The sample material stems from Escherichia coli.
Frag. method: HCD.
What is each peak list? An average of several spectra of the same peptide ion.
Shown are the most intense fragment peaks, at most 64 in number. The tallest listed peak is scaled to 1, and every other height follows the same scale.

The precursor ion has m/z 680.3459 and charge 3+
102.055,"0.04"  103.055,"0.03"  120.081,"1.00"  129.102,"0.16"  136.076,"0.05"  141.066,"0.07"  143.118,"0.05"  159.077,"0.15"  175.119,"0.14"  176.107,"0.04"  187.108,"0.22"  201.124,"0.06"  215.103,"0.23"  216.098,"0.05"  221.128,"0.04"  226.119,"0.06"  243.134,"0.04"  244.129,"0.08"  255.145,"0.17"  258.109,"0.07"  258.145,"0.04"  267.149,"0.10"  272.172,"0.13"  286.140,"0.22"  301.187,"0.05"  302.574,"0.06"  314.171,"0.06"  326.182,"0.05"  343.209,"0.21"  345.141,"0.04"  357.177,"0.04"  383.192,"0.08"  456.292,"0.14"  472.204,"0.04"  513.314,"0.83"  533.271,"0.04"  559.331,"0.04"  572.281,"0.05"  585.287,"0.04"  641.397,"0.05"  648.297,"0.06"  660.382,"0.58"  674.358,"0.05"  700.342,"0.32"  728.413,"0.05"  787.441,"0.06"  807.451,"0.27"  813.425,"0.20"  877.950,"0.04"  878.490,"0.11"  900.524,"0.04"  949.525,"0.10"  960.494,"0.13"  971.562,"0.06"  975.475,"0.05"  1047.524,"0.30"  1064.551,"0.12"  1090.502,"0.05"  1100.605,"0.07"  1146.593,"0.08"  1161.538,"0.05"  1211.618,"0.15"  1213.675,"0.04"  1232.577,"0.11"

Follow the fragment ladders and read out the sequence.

In neutral form, the 3+ precursor at m/z 680.3459 has a mass of 2038.016 Da.

Beginning at water plus a proton (19.018), read the y ions from the C-terminus:
y1 175.119: +156.101 = R
y2 272.172: +97.053 = P
y3 343.209: +71.037 = A
y4 456.292: +113.083 = L/I
y5 513.314: +57.022 = G
y6 660.382: +147.068 = F
y7 807.451: +147.069 = F
y8 878.490: +71.039 = A
y9 949.525: +71.035 = A
y10 1064.551: +115.026 = D
y11 1211.618: +147.067 = F
Last y ion to MH+: 827.41 = a gap, left open

Take a proton (1.007) as the start and read the b series from the N-terminus:
b 286.140: +285.133 = perhaps E + R, or V + W (order unknown)
b 357.177: +71.037 = A
b 472.204: +115.027 = D
b 585.287: +113.083 = L/I
b 975.475: +390.188 = a gap, left open
b 1090.502: +115.027 = D
b 1161.538: +71.036 = A
b 1232.577: +71.039 = A

From b 585.287, y 1211.618 and the neutral mass: 243.13 = perhaps D + K, or R + S (order unknown)

Result: <gap 285.133>ADL<gap 243.13>FDAAFFGLAPR, incomplete where a mass is shown. I and L are not distinguished.

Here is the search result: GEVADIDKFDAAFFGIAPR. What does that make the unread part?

GEV weighs 285.132, for the gap of 285.133.
DK weighs 243.122, for the gap of 243.13.
The peptide's calculated mass is 2038.016 Da.

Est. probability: 99%
Annotated peaks: imm F at 120.081 | y5 at 513.314 | y6 at 660.382 | y10-NH3 at 1047.524 | y7 at 807.451 | b3 at 286.140 | y3 at 343.209 | y2-NH3 at 255.145 | a2 at 159.077 | y11 at 1211.618 | y4 at 456.292 | y1 at 175.119 | y2 at 272.172 | y10 at 1064.551 | b12 at 1232.577 | y8 at 878.490 | y9 at 949.525 | DK internal at 244.129 | DAA internal at 258.109 | y3-NH3 at 326.182 | b11 at 1161.538 | b10 at 1090.502 | b9 at 975.475 | b4 at 357.177 | b5 at 472.204 | a3 at 258.145 | imm E at 102.055 | b6 at 585.287